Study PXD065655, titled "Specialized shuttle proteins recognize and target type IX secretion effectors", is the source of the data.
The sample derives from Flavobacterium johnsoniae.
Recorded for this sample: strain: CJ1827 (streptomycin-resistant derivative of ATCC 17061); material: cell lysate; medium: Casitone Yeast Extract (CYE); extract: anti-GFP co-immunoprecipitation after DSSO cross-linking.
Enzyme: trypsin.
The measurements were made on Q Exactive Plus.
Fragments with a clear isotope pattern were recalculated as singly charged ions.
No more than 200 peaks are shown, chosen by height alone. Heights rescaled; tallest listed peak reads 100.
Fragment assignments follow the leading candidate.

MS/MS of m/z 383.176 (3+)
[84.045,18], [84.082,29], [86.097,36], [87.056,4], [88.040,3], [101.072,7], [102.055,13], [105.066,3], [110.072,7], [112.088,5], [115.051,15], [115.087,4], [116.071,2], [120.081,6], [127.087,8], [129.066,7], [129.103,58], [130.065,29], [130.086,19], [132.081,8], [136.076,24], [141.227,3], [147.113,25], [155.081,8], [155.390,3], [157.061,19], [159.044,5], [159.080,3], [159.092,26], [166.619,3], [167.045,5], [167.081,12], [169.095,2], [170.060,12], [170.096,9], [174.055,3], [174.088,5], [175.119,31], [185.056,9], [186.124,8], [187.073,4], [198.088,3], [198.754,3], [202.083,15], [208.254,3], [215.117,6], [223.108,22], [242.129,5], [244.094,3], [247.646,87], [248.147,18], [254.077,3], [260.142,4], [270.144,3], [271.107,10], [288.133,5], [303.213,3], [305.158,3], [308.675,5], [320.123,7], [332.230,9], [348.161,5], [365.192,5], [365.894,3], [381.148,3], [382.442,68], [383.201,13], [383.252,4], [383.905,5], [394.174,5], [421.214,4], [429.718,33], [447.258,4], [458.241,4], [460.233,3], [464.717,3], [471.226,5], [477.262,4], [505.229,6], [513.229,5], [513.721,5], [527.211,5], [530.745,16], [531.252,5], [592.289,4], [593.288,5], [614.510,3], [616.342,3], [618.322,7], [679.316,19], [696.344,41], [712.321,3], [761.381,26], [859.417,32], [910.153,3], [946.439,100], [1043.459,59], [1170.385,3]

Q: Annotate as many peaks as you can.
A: 175.119 [y1 +R]; 247.646 [y3 2+ +YR]; 305.158 [y4 2+ +D]; 696.344 [y5 +S]; 946.439 [y7 +SY]; 530.745 [y8 2+ +N]; 202.083 [b2 +SN]; 477.262 [y3-NH3]; 592.289 [y4-NH3]; 679.316 [y5-NH3]; 464.717 [y7-H2O 2+]; 1043.459 [y8-NH3]; 185.056 [b2-NH3]; 271.107 [b3-H2O]; 174.088 [a2]; 87.056 [Imm-N]; 88.040 [Imm-D]; 112.088 [Imm-R-NH3]; 136.076 [Imm-Y]; 248.147 [y3 2+ iso1]

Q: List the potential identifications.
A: SNSYSDYRR (prob. 99%)

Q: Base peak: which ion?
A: Assignment for m/z 946.439: y7, i.e. the last 7 residues (SYSDYRR), charge 1+.